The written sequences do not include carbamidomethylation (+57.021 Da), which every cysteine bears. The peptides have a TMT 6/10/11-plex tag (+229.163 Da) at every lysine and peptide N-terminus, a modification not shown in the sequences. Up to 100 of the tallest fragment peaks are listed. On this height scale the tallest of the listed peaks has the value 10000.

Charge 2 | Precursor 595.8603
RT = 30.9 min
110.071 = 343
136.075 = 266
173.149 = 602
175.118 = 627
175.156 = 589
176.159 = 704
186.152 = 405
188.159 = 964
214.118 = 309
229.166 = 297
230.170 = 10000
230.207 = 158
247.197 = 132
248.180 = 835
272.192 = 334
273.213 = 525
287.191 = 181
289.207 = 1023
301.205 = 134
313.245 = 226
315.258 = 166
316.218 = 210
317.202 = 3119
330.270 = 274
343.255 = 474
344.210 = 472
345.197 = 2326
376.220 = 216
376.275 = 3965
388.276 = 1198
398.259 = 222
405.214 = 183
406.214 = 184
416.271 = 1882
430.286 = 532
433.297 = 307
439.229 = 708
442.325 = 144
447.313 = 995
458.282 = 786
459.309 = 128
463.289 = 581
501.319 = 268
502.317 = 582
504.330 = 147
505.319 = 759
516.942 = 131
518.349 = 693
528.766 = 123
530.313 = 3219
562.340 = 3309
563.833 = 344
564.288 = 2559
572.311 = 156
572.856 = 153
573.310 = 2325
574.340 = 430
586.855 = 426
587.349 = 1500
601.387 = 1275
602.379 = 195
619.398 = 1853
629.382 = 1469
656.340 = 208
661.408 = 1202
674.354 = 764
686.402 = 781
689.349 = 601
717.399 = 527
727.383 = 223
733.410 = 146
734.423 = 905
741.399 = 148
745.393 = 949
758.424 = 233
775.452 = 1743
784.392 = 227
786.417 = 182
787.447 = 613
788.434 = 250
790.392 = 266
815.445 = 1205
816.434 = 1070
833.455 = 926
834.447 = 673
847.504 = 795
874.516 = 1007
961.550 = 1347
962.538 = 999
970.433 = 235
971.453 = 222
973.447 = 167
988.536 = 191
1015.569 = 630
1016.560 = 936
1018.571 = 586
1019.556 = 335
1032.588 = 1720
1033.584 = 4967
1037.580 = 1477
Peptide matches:
#1 SVNVGEK (99%)
Mods: only the fixed ones
Chemical formula: C46[13C]8H93N11[15N]2O16
Calculated mass: 1189.7072 Da
Share of listed intensity explained: 46%
Bonds covered: 6 of 6
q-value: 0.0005
Protein: WD repeat and HMG-box DNA-binding protein 1 (Wdhd1, P59328)
Protein positions: 50-56
Organism: Mus musculus
Neutral mass: 1189.706 Da
Assignments: 230.170: whole tag, 289.207: a1, 317.202: b1, 376.275: y1, 388.276: a2, 398.259: b2-H2O, 416.271: b2, 502.317: a3, 505.319: y2, 530.313: b3, 562.340: y3, 586.855: parent-H2O 2+, 587.349: parent-NH3 2+, 601.387: a4, 629.382: b4, 661.408: y4, 686.402: b5, 758.424: y5-NH3, 775.452: y5, 787.447: a6, 815.445: b6, 874.516: y6

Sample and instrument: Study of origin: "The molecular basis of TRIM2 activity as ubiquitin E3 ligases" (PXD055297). Organisms in this study: Homo sapiens and Mus musculus. Sample details: method: TMT isobaric labelling, high pH reversed-phase fractionation, nanoLC-MS/MS DDA; fraction: fraction 11. The digestion used trypsin. The experiment used HCD for fragmentation.